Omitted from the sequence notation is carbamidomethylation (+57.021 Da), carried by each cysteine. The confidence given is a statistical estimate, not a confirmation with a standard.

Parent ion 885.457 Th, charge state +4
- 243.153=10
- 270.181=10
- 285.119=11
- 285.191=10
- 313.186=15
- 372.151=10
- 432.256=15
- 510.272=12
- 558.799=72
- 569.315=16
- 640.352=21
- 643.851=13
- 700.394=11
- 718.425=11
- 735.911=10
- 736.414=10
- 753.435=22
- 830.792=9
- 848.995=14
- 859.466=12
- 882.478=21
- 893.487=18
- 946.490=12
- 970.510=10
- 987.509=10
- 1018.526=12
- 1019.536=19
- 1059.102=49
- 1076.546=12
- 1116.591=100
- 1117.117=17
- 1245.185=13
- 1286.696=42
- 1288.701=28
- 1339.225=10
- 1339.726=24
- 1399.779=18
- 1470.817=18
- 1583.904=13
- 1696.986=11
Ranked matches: {"GIAASSGSACTSGSLDPSHVLLAIGLPHEIAHGSLR": "99%"}
Calculated mass: 3537.7998 Da; Bonds covered: 18 of 35; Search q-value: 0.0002; Protein's organism: Acetivibrio thermocellus; Neutral mass: 3537.799 Da
Ion assignments:
y4 432.256
y5 569.315
y6 640.352
y7 753.435
y8 882.478
y9 1019.536
y9++ 510.272
y10 1116.591
y10++ 558.799
y12 1286.696
y12++ 643.851
y13 1399.779
y13++ 700.394
y14 1470.817
y14++ 735.911
y15 1583.904
y16 1696.986
y16++ 848.995
y20++ 1059.102
y24++ 1245.185
y25++ 1288.701
y25+++ 859.466
y26++ 1339.225
y27+++ 946.490
b4 313.186
y7-NH3 736.414
a4 285.191
y26++ 13C 1339.726

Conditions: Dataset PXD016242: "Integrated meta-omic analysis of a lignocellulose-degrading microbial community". Sample conditions: organism: SEM1b microbial consortium (Ruminiclostridium thermocellum, Coprothermobacter proteolyticus, Methanothermobacter thermautotrophicus and others); material: cells from culture; medium: spruce cellulose medium; time: 13 h. Proteolysis was carried out with trypsin. Mass spectrometer Q Exactive, fragmentation HCD.